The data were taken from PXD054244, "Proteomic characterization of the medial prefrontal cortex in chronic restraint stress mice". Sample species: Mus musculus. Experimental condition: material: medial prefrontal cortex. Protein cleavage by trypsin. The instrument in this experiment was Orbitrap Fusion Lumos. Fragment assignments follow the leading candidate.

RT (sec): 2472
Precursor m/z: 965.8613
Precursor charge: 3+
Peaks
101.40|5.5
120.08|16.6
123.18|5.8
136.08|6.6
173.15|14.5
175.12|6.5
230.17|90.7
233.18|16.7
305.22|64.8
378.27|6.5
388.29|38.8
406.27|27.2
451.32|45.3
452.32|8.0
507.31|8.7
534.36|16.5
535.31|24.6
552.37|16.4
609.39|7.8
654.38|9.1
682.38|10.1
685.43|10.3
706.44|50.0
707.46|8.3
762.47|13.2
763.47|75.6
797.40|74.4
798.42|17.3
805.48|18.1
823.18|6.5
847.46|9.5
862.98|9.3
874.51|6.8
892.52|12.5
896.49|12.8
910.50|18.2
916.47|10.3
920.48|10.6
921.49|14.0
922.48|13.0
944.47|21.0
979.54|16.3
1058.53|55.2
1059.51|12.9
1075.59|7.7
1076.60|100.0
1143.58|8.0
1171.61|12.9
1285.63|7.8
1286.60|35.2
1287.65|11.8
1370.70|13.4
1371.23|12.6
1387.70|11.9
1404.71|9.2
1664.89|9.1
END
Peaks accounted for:
451.32 → y1
552.37 → y2
609.39 → y3
706.44 → y4
763.47 → y5
892.52 → y6
979.54 → y7
1076.60 → y8
805.48 → y10++
862.98 → y11++
406.27 → b1
535.31 → b2
682.38 → b3
797.40 → b4
944.47 → b5
1058.53 → b6
1171.61 → b7
1286.60 → b8
1387.70 → b9
910.50 → b10++
534.36 → y2-H2O
874.51 → y6-H2O
378.27 → a1
507.31 → a2
654.38 → a3
762.47 → internal-IDTK(tmtpro)
120.08 → imm. F
305.22 → intact tag
Candidate sequences:
#1 (tmtpro)-TEFDFNIDTK(tmtpro)PSEGPGTK(tmtpro) (firm, 99%)
Formula: C111[13C]21H206N24[15N]6O41
Mass error: +4.7 ppm
Intensity explained: 66%
Cleavages seen: 17 of 17
Protein: Cyclin-dependent kinase-like 5 (Cdkl5, Q3UTQ8)
Stretches of unproven order: none